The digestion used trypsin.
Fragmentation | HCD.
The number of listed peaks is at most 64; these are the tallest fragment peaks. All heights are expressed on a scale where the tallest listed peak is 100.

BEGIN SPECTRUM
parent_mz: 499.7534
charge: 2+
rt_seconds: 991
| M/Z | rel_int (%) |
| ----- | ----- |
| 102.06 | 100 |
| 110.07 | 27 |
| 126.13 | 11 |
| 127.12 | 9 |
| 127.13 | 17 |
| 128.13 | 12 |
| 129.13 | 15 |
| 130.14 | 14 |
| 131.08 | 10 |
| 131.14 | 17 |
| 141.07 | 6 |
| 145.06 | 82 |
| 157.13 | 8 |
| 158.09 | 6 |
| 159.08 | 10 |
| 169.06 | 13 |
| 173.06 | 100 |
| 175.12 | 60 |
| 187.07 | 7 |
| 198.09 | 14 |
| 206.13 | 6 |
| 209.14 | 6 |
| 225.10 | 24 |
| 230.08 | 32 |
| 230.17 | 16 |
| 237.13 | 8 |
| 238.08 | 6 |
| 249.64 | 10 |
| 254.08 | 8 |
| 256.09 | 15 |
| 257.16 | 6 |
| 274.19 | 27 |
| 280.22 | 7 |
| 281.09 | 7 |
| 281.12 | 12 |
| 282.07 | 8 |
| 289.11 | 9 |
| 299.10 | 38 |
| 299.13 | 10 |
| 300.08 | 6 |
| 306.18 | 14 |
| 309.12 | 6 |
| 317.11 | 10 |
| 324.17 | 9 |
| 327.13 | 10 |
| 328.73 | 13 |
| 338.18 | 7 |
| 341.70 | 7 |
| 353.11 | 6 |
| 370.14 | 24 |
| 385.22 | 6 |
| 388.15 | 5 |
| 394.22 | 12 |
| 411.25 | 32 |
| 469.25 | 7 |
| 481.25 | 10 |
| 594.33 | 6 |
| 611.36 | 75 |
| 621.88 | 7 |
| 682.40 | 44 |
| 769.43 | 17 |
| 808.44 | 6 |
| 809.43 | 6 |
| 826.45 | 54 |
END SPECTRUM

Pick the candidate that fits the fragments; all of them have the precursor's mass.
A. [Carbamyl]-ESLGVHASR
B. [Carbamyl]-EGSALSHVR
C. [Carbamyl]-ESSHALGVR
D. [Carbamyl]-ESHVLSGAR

Option B, [Carbamyl]-EGSALSHVR. The b and y ions that match come to 3 for A, 15 for B, 4 for C and 3 for D.

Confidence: 0.99
Assignments:
- 102.06: Imm-E
- 110.07: Imm-H
- 131.08: int. SA-CO
- 141.07: int. SA-H2O
- 145.06: a1+
- 158.09: y1-NH3+
- 159.08: int. SA
- 173.06: b1+
- 175.12: y1+
- 209.14: int. HV-CO
- 225.10: int. SH
- 230.08: b2+
- 237.13: int. HV
- 249.64: y4++
- 257.16: y2-NH3+
- 274.19: y2+
- 289.11: a3+
- 299.10: b3-H2O+
- 306.18: y5++
- 317.11: b3+
- 324.17: int. SHV
- 338.18: int. LSH
- 341.70: y6++
- 370.14: b4-H2O+
- 385.22: y7++
- 388.15: b4+
- 394.22: y3-NH3+
- 411.25: y3+
- 481.25: y4-NH3+
- 594.33: y5-NH3+
- 611.36: y5+
- 682.40: y6+
- 769.43: y7+
- 808.44: y8-H2O+
- 826.45: y8+